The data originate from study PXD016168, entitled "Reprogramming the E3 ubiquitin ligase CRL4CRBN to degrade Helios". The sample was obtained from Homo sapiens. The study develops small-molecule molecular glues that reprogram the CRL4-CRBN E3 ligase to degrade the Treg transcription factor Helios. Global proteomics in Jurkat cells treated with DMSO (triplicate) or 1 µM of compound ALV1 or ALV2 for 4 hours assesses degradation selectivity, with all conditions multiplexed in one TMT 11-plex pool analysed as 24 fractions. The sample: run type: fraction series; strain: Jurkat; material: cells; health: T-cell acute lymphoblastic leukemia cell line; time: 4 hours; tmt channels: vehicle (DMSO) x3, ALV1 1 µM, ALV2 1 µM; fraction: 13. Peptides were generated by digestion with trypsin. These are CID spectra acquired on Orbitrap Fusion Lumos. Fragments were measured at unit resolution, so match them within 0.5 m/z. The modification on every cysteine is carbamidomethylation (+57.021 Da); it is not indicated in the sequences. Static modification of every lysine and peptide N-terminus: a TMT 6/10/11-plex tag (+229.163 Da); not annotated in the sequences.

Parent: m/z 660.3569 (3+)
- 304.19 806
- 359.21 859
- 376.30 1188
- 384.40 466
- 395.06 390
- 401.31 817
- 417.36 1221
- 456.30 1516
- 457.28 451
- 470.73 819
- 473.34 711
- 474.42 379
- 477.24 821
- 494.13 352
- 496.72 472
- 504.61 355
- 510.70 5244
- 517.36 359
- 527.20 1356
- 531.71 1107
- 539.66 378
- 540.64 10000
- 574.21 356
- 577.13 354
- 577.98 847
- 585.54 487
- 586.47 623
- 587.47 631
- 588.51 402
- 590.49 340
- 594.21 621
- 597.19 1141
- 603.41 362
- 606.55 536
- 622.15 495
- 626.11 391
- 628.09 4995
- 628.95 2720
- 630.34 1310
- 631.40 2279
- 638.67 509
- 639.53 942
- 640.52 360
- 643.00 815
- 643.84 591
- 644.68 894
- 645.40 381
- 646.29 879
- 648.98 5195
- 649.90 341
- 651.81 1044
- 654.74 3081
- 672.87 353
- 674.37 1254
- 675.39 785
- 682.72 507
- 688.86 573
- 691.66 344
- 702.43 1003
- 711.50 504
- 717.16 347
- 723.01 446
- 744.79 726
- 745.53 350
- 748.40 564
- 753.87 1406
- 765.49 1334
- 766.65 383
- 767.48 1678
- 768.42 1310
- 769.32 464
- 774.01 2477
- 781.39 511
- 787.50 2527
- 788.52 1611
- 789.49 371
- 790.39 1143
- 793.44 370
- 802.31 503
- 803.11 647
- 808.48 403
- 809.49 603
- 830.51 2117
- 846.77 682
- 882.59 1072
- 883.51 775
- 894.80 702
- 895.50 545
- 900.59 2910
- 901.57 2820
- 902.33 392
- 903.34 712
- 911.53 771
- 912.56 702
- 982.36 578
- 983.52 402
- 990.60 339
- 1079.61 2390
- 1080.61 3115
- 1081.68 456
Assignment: EPW[Dioxidation]LLPSQHNDIIR
Assignment confidence: 90%
Close rivals: none
Molecular formula: C86[13C]4H140N23[15N]O26 | Cleavages seen: 9 of 13 | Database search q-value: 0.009 | Protein: Neutral alpha-glucosidase AB (GANAB, Q14697) | Taxon: Homo sapiens | Observed mass: 1978.049 Da | Order taken from the database: P6-S7, N10-D11, I12-R14
Peak identities:
359.21 b1
401.31 y3
456.30 b2
457.28 b2 isotope
540.64 y9 2+
597.19 y10 2+
630.34 y5
646.29 a3
654.74 p-H2O 3+
674.37 b3
767.48 y6
787.50 b4
788.52 b4 isotope
790.39 b11 2+
882.59 b5-H2O
883.51 b5-H2O isotope
895.50 y7
900.59 b5
1079.61 y9